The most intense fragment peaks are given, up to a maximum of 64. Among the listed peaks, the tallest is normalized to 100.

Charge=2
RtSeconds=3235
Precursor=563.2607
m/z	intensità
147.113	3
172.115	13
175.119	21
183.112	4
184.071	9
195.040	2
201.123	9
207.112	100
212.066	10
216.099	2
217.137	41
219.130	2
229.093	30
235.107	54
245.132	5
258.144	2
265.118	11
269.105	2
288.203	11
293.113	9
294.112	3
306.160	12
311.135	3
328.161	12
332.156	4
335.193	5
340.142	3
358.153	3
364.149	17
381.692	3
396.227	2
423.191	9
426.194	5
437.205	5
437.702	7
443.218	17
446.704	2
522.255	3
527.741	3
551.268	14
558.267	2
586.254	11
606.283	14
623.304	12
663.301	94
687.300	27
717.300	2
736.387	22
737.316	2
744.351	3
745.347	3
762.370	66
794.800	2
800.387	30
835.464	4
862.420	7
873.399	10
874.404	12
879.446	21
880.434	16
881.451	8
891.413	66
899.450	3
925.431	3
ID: AYEVGYHMR
Match confidence: 99%
Modified residues: none
Elemental formula: C50H72N14O14S
Calculated monoisotopic mass: 1124.5073 Da
Bond coverage: 8 of 8
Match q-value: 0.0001
Precursor neutral mass: 1124.507 Da
Assignments:
175.119 y1
306.160 y2
443.218 y3
606.283 y4
663.301 y5
332.156 y5++
762.370 y6
381.692 y6++
891.413 y7
527.741 y8++
235.107 b2
364.149 b3
426.194 y3-NH3
745.347 y6-NH3
873.399 y7-H2O
437.205 y7-H2O++
437.702 y7-NH3++
207.112 a2
265.118 int(YE-CO)
269.105 int(HM)
293.113 int(YE)
358.153 int(GYH)

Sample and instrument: Sample details: organism: Bdellovibrio bacteriovorus; material: cells; extract: whole cell extract; method: Q Exactive, HCD, 120 min gradient. Proteolysis was carried out with trypsin. MS2 fragmentation method: HCD.